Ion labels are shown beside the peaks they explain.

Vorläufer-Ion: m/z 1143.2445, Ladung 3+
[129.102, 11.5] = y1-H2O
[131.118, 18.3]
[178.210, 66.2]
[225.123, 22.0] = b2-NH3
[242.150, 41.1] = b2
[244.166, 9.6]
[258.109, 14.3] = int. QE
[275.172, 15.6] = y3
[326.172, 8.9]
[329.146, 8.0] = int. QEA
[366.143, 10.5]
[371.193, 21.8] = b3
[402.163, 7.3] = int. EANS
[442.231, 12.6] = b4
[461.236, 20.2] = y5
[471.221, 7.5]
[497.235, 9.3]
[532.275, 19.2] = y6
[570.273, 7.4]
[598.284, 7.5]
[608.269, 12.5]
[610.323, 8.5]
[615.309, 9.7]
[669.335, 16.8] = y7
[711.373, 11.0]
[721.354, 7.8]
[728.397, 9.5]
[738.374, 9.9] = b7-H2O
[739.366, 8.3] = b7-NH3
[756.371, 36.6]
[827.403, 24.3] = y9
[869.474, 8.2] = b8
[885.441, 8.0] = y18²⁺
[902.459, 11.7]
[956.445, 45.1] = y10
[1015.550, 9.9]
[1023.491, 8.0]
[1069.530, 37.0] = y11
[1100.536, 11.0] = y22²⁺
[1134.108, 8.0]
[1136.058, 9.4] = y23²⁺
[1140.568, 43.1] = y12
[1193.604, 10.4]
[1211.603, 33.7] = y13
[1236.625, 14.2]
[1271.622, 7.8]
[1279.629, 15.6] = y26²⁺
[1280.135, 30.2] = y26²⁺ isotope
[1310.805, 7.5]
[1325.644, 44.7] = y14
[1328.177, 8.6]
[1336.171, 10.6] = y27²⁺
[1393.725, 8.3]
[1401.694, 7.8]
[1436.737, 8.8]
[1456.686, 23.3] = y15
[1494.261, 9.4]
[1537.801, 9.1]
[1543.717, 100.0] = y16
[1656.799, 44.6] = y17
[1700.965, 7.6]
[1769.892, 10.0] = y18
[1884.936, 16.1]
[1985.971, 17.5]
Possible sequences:
1. LQEANSLISSIASQTNLLSMNAAIEASHAGEAGK at M+1 - 0.80
2. LQEAN(+0.98)SLISSIASQTNLLSMNAAIEASHAGEAGK - 0.05

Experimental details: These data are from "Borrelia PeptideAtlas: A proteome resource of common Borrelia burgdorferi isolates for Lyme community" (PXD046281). Species sampled: Borreliella burgdorferi. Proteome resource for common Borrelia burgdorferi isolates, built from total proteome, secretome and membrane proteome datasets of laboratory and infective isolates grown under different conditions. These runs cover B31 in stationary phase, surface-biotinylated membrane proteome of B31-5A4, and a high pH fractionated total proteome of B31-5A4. Conditions of this sample: run type: fraction series; strain: B31-5A4; extract: total proteome, high pH reversed-phase fractionation; fraction: fraction 10.